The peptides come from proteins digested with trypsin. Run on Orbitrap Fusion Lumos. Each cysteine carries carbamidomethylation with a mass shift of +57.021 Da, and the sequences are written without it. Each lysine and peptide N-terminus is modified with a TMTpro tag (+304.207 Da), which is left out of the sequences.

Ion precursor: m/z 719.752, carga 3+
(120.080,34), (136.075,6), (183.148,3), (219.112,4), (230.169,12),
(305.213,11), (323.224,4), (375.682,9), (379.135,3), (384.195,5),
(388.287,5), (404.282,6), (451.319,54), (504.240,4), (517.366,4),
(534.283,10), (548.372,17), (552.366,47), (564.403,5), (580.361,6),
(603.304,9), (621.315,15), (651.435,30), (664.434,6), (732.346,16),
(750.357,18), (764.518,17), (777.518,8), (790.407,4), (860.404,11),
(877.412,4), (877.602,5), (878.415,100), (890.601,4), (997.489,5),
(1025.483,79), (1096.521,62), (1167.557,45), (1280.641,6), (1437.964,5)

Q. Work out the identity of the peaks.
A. 451.32 = y(1)+ +K, 552.37 = y(2)+ +T, 651.44 = y(3)+ +V, 764.52 = y(4)+ +L, 877.60 = y(5)+ +L, 534.28 = b(2)+ +ND, 621.32 = b(3)+ +S, 750.36 = b(4)+ +E, 878.42 = b(5)+ +Q, 1025.48 = b(6)+ +F, 1096.52 = b(7)+ +A, 1167.56 = b(8)+ +A, 1280.64 = b(9)+ +L, 603.30 = b(3)-H2O+, 732.35 = b(4)-H2O+, 860.40 = b(5)-H2O+, 997.49 = a(6)+, 219.11 = FA internal, 120.08 = immonium F, 305.21 = whole tag

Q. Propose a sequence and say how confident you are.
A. NDSEQFAALLLVTK
Assignment confidence: 0.99